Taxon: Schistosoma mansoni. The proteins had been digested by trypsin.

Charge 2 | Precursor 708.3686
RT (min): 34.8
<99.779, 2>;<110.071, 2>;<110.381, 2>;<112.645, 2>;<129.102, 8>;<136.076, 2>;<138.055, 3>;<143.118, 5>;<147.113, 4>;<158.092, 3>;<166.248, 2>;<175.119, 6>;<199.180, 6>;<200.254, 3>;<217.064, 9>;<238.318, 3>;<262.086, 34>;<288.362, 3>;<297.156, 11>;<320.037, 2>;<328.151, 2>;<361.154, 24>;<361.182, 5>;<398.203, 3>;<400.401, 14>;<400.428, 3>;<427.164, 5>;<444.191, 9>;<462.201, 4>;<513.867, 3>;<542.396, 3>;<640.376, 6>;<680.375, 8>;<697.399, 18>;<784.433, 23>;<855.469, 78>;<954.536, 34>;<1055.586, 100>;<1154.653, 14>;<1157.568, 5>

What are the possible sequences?
1. M(ox)NVTVASGPGPTIR (high)

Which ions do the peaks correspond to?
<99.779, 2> ?;<110.071, 2> ?;<110.381, 2> ?;<112.645, 2> ?;<129.102, 8> ?;<136.076, 2> ?;<138.055, 3> ?;<143.118, 5> ?;<147.113, 4> ?;<158.092, 3> y1-NH3;<166.248, 2> ?;<175.119, 6> y1;<199.180, 6> ?;<200.254, 3> ?;<217.064, 9> ?;<238.318, 3> ?;<262.086, 34> b2;<288.362, 3> ?;<297.156, 11> b3-CH4SO;<320.037, 2> ?;<328.151, 2> ?;<361.154, 24> b3;<361.182, 5> ?;<398.203, 3> b4-CH4SO;<400.401, 14> ?;<400.428, 3> ?;<427.164, 5> ?;<444.191, 9> b4-H2O;<462.201, 4> b4;<513.867, 3> ?;<542.396, 3> ?;<640.376, 6> y6;<680.375, 8> y7-NH3;<697.399, 18> y7;<784.433, 23> y8;<855.469, 78> y9;<954.536, 34> y10;<1055.586, 100> y11;<1154.653, 14> y12;<1157.568, 5> ?

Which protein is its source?
PDZ domain-containing protein (A0A3Q0KKX8), residues 418 to 431.

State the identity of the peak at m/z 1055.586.
For m/z 1055.586, the assignment is y11: the last 11 residues (TVASGPGPTIR), charge 1+.

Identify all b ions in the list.
b2, b3 and b4.

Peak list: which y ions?
y1, y6, y7, y8, y9, y10, y11 and y12.